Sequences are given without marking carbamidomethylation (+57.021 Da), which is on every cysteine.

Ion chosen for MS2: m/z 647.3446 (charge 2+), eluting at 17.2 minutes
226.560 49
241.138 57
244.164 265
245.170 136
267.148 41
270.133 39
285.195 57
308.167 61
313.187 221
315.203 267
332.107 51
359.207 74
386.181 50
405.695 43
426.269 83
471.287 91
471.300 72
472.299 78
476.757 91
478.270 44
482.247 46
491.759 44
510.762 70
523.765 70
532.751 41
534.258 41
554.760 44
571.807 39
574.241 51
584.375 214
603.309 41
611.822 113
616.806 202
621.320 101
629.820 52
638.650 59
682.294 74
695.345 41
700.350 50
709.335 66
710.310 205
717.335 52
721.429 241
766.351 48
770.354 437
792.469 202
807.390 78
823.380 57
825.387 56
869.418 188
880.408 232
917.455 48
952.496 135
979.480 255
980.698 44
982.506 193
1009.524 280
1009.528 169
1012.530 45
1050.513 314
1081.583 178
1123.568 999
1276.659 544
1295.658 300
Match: AVNGCAHLGVAPK
Estimated confidence: fairly high, 90%
Also possible: -
Explained intensity: 47%
Bonds covered: 11 of 12
Protein: Rrf2 family protein (CCNA_00131, A0A0H3C5A0)
Residues whose order the peaks leave open: P12-K13
Identified fragments:
  244.16 y2
  267.15 b3-H2O
  315.20 y3
  471.29 y5
  476.76 y9++
  584.38 y6
  603.31 y12-NH3++
  611.82 y12++
  710.31 b7
  721.43 y7
  792.47 y8
  823.38 b8
  880.41 b9
  952.50 y9
  979.48 b10
  1009.52 y10
  1050.51 b11
  1123.57 y11

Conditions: Sampled organism(s): Caulobacter vibrioides NA1000. The proteins underwent trypsin digestion. Acquired on timsTOF Pro.